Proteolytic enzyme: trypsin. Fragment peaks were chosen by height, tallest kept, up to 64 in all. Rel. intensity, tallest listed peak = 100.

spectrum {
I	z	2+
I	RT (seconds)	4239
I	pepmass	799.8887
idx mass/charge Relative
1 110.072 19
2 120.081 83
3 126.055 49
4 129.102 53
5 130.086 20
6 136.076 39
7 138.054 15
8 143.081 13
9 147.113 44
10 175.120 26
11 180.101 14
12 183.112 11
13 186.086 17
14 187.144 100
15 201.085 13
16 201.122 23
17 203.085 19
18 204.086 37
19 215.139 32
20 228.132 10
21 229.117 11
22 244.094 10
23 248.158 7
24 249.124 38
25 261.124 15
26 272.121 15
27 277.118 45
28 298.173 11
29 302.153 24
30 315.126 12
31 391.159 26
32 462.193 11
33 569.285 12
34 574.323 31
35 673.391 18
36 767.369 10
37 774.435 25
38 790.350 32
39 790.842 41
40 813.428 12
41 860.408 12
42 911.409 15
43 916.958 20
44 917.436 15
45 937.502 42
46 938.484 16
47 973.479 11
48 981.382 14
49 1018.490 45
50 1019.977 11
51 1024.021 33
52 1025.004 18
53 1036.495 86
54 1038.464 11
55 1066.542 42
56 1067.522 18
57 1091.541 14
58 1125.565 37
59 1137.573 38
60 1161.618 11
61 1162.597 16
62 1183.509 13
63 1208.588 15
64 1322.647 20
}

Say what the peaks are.
| m/z | ion |
|---|---|
| 147.113 | y1+ +K |
| 574.323 | y5+ |
| 673.391 | y6+ +V |
| 774.435 | y7+ +T |
| 937.502 | y8+ +Y |
| 1066.542 | y9+ +E |
| 1137.573 | y10+ +A |
| 569.285 | y10++ |
| 1322.647 | y12+ +NA |
| 277.118 | b2+ +FE |
| 391.159 | b3+ +N |
| 462.193 | b4+ +A |
| 129.102 | y1-H2O+ |
| 130.086 | y1-NH3+ |
| 249.124 | a2+ |
| 272.121 | AAE internal |
| 120.081 | imm. F |
| 136.076 | imm. Y |

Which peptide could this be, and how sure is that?
FENAAEYTVGQEIK, very high, 99%

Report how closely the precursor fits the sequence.
The error is +0.3 ppm, given a calculated m/z of 799.8885.

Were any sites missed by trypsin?
Count: 0.

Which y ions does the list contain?
y1, y5, y6, y7, y8, y9, y10 and y12.